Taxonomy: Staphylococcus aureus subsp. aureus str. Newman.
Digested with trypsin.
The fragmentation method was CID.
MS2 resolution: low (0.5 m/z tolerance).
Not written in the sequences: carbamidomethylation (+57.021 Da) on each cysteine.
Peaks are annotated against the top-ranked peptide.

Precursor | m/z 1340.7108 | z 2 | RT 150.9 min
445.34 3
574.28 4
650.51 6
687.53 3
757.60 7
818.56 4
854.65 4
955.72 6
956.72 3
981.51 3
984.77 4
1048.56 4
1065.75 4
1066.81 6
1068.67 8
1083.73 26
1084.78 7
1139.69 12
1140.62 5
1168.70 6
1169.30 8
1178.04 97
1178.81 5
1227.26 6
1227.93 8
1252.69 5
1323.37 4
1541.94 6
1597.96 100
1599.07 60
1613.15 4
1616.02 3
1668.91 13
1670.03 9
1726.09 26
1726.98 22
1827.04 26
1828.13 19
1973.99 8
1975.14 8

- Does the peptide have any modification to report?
  No modification to report.

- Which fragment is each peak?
  - y5, 445.34
- y6, 574.28
- b6, 650.51
- y7, 687.53
- y8, 818.56
- b8, 854.65
- b9, 955.72
- b9 isotope, 956.72
- y9, 981.51
- a10, 984.77
- b11-H2O, 1065.75
- b11-NH3, 1066.81
- y10, 1068.67
- b11, 1083.73
- b11 isotope, 1084.78
- y11, 1139.69
- y11 isotope, 1140.62
- y23-H2O++, 1168.70
- y23++, 1178.04
- y24++, 1227.26
- y12, 1252.69
- b15, 1541.94
- y15, 1597.96
- y15 isotope, 1599.07
- b16, 1613.15
- y16, 1668.91
- y16 isotope, 1670.03
- y17, 1726.09
- y17 isotope, 1726.98
- y18, 1827.04
- y18 isotope, 1828.13
- y19, 1973.99
- y19 isotope, 1975.14

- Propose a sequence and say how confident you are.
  {"LNVPLIGFTGAPFTLASYMIEGGPSK": 0.99}

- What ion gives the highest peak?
  The ion at m/z 1597.96 is y15, corresponding to the last 15 residues (PFTLASYMIEGGPSK), charge 1+.

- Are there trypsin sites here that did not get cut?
  No missed sites.

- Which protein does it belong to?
  Uroporphyrinogen decarboxylase (hemE, A6QI15), residues 135 to 160.